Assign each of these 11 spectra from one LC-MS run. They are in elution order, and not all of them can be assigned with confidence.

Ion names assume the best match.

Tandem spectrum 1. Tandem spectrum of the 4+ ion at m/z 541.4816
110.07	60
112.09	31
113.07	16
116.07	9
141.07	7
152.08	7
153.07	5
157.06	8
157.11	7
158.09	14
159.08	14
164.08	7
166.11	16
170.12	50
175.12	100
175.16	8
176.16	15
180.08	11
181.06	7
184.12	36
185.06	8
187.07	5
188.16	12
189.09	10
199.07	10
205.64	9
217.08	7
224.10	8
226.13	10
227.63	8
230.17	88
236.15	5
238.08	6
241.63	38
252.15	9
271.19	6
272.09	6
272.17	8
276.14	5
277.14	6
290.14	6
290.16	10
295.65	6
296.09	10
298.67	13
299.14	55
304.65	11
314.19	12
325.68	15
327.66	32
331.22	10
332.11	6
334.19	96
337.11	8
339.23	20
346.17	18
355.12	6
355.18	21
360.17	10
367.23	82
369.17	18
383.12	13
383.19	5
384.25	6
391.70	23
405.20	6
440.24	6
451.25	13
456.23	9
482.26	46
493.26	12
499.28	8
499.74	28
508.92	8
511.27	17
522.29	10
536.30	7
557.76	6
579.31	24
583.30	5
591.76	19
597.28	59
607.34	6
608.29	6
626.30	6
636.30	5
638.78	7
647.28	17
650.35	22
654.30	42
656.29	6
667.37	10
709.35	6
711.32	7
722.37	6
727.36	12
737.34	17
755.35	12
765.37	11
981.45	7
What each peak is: 175.12 is y1 +R, 331.22 is y2 +R, 166.11 is y2++, 298.67 is y5++ +GAH, 667.37 is y6 +A, 334.19 is y6++, 367.23 is b1 +[TMT6plex]-H, 184.12 is b1++, 482.26 is b2 +D, 241.63 is b2++, 597.28 is b3 +D, 299.14 is b3++, 654.30 is b4 +G, 327.66 is b4++, 755.35 is b5 +T, 157.11 is y1-H2O, 158.09 is y1-NH3, 314.19 is y2-NH3, 451.25 is y3-NH3, 226.13 is y3-NH3++, 522.29 is y4-NH3, 579.31 is y5-NH3, 290.16 is y5-NH3++, 650.35 is y6-NH3, 325.68 is y6-NH3++, 290.14 is b3-H2O++, 636.30 is b4-H2O, 737.34 is b5-H2O, 369.17 is b5-H2O++, 339.23 is a1, 626.30 is a4, 727.36 is a5, 141.07 is int(GT-H2O), 159.08 is int(GT), 189.09 is int(SE-CO), 199.07 is int(SE-H2O), 217.08 is int(SE), 332.11 is int(DSE), 110.07 is imm H, 112.09 is imm R-NH3, 230.17 is intact tag
Ranking:
* [TMT6plex]-HDDGTQS[Phospho]DSENAGAHRR picked at isotope +1 (confidence 30%)
* [TMT6plex]-HTQWY[Phospho]Y[Phospho]FQVTNMR (confidence 20%)
* [TMT6plex]-HTQWYY[Phospho]FQVT[Phospho]NMR (confidence 10%)
* [TMT6plex]-HTQWY[Phospho]YFQVT[Phospho]NMR (confidence 5%)
* something else (confidence 35%)

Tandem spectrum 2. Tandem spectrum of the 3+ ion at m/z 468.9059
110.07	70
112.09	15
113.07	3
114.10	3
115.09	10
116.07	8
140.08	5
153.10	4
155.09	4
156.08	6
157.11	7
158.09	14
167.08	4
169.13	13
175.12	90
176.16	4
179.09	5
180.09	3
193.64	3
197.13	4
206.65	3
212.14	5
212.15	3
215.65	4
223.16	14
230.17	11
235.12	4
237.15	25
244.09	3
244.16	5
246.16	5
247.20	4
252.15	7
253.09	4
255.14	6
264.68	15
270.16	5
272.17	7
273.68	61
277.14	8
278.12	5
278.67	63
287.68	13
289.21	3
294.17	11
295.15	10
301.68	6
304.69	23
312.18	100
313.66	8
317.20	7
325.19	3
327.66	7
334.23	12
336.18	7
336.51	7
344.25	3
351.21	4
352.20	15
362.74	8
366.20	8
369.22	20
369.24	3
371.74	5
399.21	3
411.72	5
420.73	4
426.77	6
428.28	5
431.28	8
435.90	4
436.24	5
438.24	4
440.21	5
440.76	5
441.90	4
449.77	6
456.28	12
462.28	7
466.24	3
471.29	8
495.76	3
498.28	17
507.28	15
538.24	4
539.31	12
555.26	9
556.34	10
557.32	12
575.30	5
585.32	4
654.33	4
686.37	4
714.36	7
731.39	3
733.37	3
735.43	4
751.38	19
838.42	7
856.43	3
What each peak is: 175.12 is y1 +R, 312.18 is y2 +H, 555.26 is y4 +QD, 317.20 is b1 +[TMT6plex]-S, 237.15 is b2++ +R, 327.66 is b3++ +T[Phospho], 157.11 is y1-H2O, 158.09 is y1-NH3, 294.17 is y2-H2O, 295.15 is y2-NH3, 538.24 is y4-NH3, 456.28 is b2-NH3, 556.34 is b3-H3PO4, 278.67 is b3-H3PO4++, 440.76 is b6-H3PO4++, 498.28 is b7-H3PO4++, 289.21 is a1, 169.13 is int(PV-CO), 197.13 is int(PV), 244.09 is int(QD), 253.09 is int(DH), 325.19 is int(PVQ), 440.21 is int(PVQD), 110.07 is imm H, 112.09 is imm R-NH3, 230.17 is intact tag
Ranking:
* [TMT6plex]-SRT[Phospho]PVQDHR (confidence 90%)

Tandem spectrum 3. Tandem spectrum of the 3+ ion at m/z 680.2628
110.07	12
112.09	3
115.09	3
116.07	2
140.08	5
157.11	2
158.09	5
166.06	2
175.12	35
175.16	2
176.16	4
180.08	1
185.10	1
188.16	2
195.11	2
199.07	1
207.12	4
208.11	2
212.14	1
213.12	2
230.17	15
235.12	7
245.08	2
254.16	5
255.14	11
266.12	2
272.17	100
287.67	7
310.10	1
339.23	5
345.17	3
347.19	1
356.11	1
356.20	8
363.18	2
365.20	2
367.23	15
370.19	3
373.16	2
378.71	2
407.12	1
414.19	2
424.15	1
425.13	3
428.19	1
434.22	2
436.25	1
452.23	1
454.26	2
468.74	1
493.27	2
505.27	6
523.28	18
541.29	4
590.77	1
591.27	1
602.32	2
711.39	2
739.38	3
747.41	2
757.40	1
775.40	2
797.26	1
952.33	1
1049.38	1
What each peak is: 175.12 is y1 +R, 272.17 is y2 +P, 367.23 is b1 +[TMT6plex]-H, 454.26 is b2 +S, 428.19 is b5++ +S[Phospho]PH, 157.11 is y1-H2O, 158.09 is y1-NH3, 254.16 is y2-H2O, 255.14 is y2-NH3, 436.25 is b2-H2O, 523.28 is b3-H3PO4, 757.40 is b5-H3PO4, 339.23 is a1, 207.12 is int(PH-CO), 235.12 is int(PH), 245.08 is int(ED), 266.12 is int(HQ), 363.18 is int(PHQ), 110.07 is imm H, 112.09 is imm R-NH3, 230.17 is intact tag
Ranking:
* [TMT6plex]-HSS[Phospho]PHQS[Phospho]EDEEDPR (confidence 90%)

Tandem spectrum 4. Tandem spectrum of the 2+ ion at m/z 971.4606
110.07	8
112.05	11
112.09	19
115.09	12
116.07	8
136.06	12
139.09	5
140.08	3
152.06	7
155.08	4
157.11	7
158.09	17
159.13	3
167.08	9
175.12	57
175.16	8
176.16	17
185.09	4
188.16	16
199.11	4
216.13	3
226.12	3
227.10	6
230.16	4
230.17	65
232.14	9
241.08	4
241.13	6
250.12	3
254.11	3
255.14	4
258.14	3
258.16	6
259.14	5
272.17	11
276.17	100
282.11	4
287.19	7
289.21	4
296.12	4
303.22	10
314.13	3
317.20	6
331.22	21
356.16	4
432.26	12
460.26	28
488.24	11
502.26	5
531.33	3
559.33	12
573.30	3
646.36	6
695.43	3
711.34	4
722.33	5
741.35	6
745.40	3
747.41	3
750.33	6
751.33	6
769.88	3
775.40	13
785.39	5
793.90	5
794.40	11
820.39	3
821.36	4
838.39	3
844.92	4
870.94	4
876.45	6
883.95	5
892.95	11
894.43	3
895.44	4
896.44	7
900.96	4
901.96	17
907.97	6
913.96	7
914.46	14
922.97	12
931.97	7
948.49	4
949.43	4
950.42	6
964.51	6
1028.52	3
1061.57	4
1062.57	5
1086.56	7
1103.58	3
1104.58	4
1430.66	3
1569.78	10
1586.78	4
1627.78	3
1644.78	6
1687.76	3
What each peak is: 175.12 is y1 +R, 276.17 is y2 +T, 488.24 is y4 +PD, 331.22 is b1 +[TMT6plex]-T, 460.26 is b2 +E, 559.33 is b3 +V, 646.36 is b4 +S, 775.40 is b5 +E, 876.45 is b6 +T, 1103.58 is b8 +AR, 157.11 is y1-H2O, 158.09 is y1-NH3, 258.16 is y2-H2O, 259.14 is y2-NH3, 741.35 is y7-H3PO4, 1086.56 is b8-NH3, 303.22 is a1, 432.26 is a2, 531.33 is a3, 747.41 is a5, 296.12 is int(PDT-H2O), 314.13 is int(PDT), 112.09 is imm R-NH3, 230.17 is intact tag, 1104.58 is b8 iso1
Ranking:
* [TMT6plex]-TEVSETARPSS[Phospho]PDTR (confidence 70%)
* [TMT6plex]-TEVSETARPS[Phospho]SPDTR (confidence 25%)
Same sequence; the site is what is uncertain.

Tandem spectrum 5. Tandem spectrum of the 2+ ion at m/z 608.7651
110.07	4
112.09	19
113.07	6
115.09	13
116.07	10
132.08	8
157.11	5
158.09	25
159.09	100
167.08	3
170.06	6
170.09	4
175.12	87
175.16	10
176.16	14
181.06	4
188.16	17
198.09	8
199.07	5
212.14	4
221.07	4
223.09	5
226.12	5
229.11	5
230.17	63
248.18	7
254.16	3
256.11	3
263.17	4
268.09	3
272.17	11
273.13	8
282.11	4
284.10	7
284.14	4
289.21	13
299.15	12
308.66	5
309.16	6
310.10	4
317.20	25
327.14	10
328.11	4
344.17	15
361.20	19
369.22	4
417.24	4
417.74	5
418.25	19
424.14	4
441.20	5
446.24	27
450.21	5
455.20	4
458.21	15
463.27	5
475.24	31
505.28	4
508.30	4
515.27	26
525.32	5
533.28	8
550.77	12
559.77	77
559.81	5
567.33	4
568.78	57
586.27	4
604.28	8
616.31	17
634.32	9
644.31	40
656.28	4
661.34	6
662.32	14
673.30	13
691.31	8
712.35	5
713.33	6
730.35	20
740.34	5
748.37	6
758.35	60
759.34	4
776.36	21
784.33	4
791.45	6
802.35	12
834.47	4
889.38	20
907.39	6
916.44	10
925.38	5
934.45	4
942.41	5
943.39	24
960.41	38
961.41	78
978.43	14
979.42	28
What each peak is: 175.12 is y1 +R, 361.20 is y2 +W, 475.24 is y3 +N, 604.28 is y4 +E, 317.20 is b1 +[TMT6plex]-S, 446.24 is b2 +E, 157.11 is y1-H2O, 158.09 is y1-NH3, 344.17 is y2-NH3, 458.21 is y3-NH3, 586.27 is y4-H2O, 673.30 is y5-H3PO4, 802.35 is y6-H3PO4, 515.27 is b3-H3PO4, 644.31 is b4-H3PO4, 758.35 is b5-H3PO4, 289.21 is a1, 418.25 is a2, 559.77 is p-H3PO4++, 112.09 is imm R-NH3, 159.09 is imm W, 230.17 is intact tag
Ranking:
* [TMT6plex]-SES[Phospho]ENWR (confidence 99%)

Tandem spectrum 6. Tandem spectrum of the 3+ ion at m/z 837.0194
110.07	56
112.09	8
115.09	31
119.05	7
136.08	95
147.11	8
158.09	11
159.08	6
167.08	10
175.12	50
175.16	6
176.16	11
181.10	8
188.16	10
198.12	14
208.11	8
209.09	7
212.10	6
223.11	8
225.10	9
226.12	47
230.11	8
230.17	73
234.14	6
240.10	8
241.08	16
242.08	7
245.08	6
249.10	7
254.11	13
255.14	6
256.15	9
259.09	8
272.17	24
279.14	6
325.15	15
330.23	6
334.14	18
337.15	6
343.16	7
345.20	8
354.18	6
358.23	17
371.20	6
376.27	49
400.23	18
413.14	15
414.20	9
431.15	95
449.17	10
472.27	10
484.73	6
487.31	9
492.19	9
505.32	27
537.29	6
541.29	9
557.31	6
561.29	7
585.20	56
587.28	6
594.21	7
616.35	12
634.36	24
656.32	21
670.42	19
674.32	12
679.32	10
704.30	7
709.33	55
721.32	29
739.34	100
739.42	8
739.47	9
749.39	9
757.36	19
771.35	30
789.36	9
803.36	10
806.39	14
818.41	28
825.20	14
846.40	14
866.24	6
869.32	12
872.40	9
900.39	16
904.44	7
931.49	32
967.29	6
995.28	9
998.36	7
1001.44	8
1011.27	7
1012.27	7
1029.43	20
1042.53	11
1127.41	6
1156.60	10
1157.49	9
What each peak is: 376.27 is y1 +K[TMT6plex], 505.32 is y2 +E, 634.36 is y3 +E, 749.39 is y4 +D, 358.23 is b1 +[TMT6plex]-Q, 472.27 is b2 +N, 869.32 is b5 +S[Phospho]DD, 998.36 is b6 +E, 1127.41 is b7 +E, 487.31 is y2-H2O, 616.35 is y3-H2O, 818.41 is y5-H3PO4, 931.49 is y6-H3PO4, 1156.60 is y8-H3PO4, 541.29 is b3-H3PO4, 656.32 is b4-H3PO4, 771.35 is b5-H3PO4, 900.39 is b6-H3PO4, 1029.43 is b7-H3PO4, 1157.49 is b8-H3PO4, 330.23 is a1, 354.18 is int(QPQ), 230.17 is intact tag
Ranking:
* [TMT6plex]-QNS[Phospho]DDEEQPQLS[Phospho]DEEK[TMT6plex] (confidence 99%)

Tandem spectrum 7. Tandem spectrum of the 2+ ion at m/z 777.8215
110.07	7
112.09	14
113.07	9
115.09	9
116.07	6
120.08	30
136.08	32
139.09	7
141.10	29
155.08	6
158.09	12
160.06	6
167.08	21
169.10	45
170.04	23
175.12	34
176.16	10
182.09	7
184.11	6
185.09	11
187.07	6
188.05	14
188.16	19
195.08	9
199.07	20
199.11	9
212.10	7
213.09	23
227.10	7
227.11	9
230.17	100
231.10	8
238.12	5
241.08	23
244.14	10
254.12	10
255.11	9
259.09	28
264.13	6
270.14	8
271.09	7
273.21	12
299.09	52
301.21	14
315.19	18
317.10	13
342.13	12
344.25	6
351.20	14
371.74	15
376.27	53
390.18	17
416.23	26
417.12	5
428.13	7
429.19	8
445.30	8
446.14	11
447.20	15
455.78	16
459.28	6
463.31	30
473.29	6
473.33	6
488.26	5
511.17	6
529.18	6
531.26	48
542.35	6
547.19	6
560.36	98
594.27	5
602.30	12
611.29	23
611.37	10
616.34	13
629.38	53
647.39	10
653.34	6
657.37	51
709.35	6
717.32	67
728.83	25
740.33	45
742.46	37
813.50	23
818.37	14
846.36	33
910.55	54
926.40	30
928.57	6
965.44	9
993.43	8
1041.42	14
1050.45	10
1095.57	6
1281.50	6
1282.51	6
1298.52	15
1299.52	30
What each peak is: 175.12 is y1 +R, 301.21 is b1 +[TMT6plex]-A, 416.23 is b2 +D, 531.26 is b3 +D, 602.30 is b4 +A, 717.32 is b5 +D, 846.36 is b6 +E, 993.43 is b7 +F, 1050.45 is b8 +G, 158.09 is y1-NH3, 244.14 is y2-H3PO4, 611.29 is y5-H3PO4, 740.33 is y6-H3PO4, 926.40 is y8-H3PO4, 1041.42 is y9-H3PO4, 273.21 is a1, 818.37 is a6, 965.44 is a7, 728.83 is p-H3PO4++, 417.12 is int(DDAD), 112.09 is imm R-NH3, 120.08 is imm F, 136.08 is imm Y, 230.17 is intact tag
Ranking:
* [TMT6plex]-ADDADEFGYS[Phospho]R (confidence 99%)

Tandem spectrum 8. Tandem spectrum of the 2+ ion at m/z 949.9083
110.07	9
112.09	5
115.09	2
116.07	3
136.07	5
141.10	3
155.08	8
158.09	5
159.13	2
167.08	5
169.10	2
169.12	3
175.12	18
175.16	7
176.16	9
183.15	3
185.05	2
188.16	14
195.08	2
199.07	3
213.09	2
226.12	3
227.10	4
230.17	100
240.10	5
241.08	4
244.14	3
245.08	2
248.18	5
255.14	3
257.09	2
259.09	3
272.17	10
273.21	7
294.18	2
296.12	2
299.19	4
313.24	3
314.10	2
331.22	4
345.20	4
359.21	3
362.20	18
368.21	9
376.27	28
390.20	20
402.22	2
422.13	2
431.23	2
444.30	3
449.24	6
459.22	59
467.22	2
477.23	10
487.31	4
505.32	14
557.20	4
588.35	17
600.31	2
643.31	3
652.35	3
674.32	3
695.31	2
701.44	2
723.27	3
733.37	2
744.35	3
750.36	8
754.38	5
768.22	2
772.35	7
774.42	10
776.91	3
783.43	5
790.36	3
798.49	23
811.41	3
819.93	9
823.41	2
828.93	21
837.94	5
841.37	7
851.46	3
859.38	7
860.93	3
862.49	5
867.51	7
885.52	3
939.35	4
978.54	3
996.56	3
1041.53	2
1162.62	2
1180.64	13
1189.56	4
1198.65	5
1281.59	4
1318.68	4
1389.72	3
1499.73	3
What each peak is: 376.27 is y1 +K[TMT6plex], 505.32 is y2 +E, 652.35 is y3 +M[Oxidation], 862.49 is y5 +PL, 390.20 is b1 +[TMT6plex]-C[Carbamidomethyl], 557.20 is b2 +S[Phospho], 487.31 is y2-H2O, 588.35 is y3-CH4SO, 701.44 is y4-CH4SO, 798.49 is y5-CH4SO, 459.22 is b2-H3PO4, 643.31 is b4-H3PO4, 723.27 is b4-H2O, 772.35 is b5-H3PO4, 939.35 is b6-H3PO4, 362.20 is a1, 230.17 is intact tag
Ranking:
* [TMT6plex]-C[Carbamidomethyl]S[Phospho]PSES[Phospho]PLM[Oxidation]EK[TMT6plex] (confidence 95%)

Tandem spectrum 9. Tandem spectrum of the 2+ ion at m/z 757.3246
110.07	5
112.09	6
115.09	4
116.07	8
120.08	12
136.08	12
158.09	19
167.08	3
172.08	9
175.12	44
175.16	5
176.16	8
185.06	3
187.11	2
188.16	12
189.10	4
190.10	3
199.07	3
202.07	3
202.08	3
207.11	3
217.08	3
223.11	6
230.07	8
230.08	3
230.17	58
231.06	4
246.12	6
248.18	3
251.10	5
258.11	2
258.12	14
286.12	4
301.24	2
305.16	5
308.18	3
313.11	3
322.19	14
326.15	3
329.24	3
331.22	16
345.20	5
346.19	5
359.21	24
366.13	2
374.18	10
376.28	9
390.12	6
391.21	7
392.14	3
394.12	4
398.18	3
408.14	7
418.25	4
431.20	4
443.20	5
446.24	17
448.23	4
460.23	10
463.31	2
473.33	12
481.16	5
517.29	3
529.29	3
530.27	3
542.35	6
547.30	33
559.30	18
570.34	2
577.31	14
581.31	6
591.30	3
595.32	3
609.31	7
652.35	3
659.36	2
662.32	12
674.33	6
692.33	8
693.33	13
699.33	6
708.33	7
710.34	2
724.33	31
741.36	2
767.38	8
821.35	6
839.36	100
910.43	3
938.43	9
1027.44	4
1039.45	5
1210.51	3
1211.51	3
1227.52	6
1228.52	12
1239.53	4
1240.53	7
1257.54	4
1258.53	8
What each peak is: 175.12 is y1 +R, 322.19 is y2 +F, 359.21 is b1 +[TMT6plex]-E, 446.24 is b2 +S, 609.31 is b3 +Y, 724.33 is b4 +D, 839.36 is b5 +D, 938.43 is b6 +V, 158.09 is y1-NH3, 305.16 is y2-NH3, 391.21 is y3-H3PO4, 577.31 is y5-H3PO4, 692.33 is y6-H3PO4, 591.30 is b3-H2O, 821.35 is b5-H2O, 331.22 is a1, 418.25 is a2, 581.31 is a3, 910.43 is a6, 708.33 is p-H3PO4++, 187.11 is int(VS), 223.11 is int(SY-CO), 231.06 is int(DD), 251.10 is int(SY), 366.13 is int(SYD), 394.12 is int(YDD), 481.16 is int(SYDD), 112.09 is imm R-NH3, 120.08 is imm F, 136.08 is imm Y, 230.17 is intact tag
Ranking:
* [TMT6plex]-ESYDDVSS[Phospho]FR (confidence 90%)
* [TMT6plex]-ESYDDVS[Phospho]SFR (confidence 5%)
Same sequence; the site is what is uncertain.

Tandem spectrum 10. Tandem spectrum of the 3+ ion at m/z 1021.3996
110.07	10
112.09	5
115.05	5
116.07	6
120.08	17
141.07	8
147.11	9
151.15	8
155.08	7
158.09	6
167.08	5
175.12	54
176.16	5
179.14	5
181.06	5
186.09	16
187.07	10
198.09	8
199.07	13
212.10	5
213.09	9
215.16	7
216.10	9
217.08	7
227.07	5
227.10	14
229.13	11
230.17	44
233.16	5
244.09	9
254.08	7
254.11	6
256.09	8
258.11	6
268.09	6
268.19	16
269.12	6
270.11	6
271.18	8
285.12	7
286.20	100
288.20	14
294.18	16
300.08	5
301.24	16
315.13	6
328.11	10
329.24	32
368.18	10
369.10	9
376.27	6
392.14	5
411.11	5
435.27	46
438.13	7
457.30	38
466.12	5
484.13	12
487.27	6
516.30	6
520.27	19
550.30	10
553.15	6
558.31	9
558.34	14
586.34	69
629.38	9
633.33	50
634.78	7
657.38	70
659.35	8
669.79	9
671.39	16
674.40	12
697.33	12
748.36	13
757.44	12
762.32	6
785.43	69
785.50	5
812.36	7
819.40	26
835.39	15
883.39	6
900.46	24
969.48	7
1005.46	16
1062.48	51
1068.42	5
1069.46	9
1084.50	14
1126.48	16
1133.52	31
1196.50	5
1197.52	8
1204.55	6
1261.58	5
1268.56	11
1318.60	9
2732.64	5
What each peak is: 175.12 is y1 +R, 288.20 is y2 +L, 435.27 is y3 +F, 550.30 is y4 +D, 697.33 is y5 +M[Oxidation], 812.36 is y6 +D, 883.39 is y7 +A, 1069.46 is y9 +GE, 1126.48 is y10 +G, 1197.52 is y11 +A, 1268.56 is y12 +A, 634.78 is y12++, 329.24 is b1 +[TMT6plex]-V, 457.30 is b2 +Q, 586.34 is b3 +E, 657.38 is b4 +A, 785.43 is b5 +Q, 900.46 is b6 +D, 158.09 is y1-NH3, 271.18 is y2-NH3, 633.33 is y5-CH4SO, 748.36 is y6-CH4SO, 819.40 is y7-CH4SO, 1005.46 is y9-CH4SO, 1062.48 is y10-CH4SO, 1133.52 is y11-CH4SO, 1204.55 is y12-CH4SO, 1261.58 is y13-CH4SO, 1318.60 is y14-CH4SO, 969.48 is b7-H3PO4, 1084.50 is b8-H3PO4, 301.24 is a1, 558.34 is a3, 629.38 is a4, 757.44 is a5, 115.05 is int(GG), 186.09 is int(GGA), 187.07 is int(EG), 216.10 is int(QD-CO), 244.09 is int(QD), 258.11 is int(QE), 315.13 is int(AQD), 112.09 is imm R-NH3, 120.08 is imm F, 230.17 is intact tag
Ranking:
* [TMT6plex]-VQEAQDS[Phospho]DSDS[Phospho]EGGAAGGEADM[Oxidation]DFLR (confidence 50%)
* [TMT6plex]-VQEAQDS[Phospho]DS[Phospho]DSEGGAAGGEADM[Oxidation]DFLR (confidence 35%)
* [TMT6plex]-VQEAQDSDS[Phospho]DS[Phospho]EGGAAGGEADM[Oxidation]DFLR (confidence 10%)
Same sequence; the site is what is uncertain.

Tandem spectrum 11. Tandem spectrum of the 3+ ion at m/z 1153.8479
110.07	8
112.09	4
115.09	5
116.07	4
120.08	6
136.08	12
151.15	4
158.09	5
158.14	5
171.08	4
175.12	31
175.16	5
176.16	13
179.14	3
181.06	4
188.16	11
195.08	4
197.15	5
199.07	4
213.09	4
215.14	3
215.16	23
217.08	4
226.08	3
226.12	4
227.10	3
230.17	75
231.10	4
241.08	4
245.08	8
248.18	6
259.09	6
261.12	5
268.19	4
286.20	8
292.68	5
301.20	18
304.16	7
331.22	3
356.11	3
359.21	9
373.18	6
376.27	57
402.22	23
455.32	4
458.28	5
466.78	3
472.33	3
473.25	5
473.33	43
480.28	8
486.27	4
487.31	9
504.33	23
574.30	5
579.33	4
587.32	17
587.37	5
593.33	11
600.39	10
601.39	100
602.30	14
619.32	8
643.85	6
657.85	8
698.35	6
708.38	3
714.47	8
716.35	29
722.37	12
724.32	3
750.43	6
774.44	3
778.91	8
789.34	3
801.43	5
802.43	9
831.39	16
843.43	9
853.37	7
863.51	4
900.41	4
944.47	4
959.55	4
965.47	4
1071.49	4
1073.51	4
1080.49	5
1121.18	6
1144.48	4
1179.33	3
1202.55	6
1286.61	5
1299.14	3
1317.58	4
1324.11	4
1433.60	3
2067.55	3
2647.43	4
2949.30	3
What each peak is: 175.12 is y1 +R, 304.16 is y2 +E, 402.22 is b2 +[TMT6plex]-GD, 473.25 is b3 +A, 602.30 is b4 +E, 959.55 is b5 +K[TMT6plex], 480.28 is b5++, 593.33 is b7++ +PE, 657.85 is b8++ +E, 722.37 is b9++ +E, 778.91 is b10++ +L, 843.43 is b11++ +E, 965.47 is b13++ +ED, 1080.49 is b15++ +DD, 158.09 is y1-NH3, 373.18 is y3-H3PO4, 486.27 is y4-H3PO4, 587.32 is y5-H3PO4, 716.35 is y6-H3PO4, 831.39 is y7-H3PO4, 944.47 is y8-H3PO4, 1073.51 is y9-H3PO4, 1202.55 is y10-H3PO4, 1317.58 is y11-H3PO4, 1071.49 is b15-H2O++, 574.30 is a4, 1121.18 is p-H3PO4+++, 112.09 is imm R-NH3, 230.17 is intact tag
Ranking:
* [TMT6plex]-GDAEK[TMT6plex]PEEELEEDDDEELDETLS[Phospho]ER (confidence 90%)

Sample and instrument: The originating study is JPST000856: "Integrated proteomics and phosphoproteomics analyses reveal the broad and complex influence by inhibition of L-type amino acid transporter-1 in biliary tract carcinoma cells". Taxonomy: Homo sapiens. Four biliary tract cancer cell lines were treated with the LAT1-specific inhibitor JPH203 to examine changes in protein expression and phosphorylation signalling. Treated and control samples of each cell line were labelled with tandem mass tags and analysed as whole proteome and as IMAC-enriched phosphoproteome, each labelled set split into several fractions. Experimental condition: strain: KKU-100; material: biliary tract cancer cells; extract: IMAC phosphopeptide enrichment. The digestion used trypsin. Spectrometer: Q Exactive.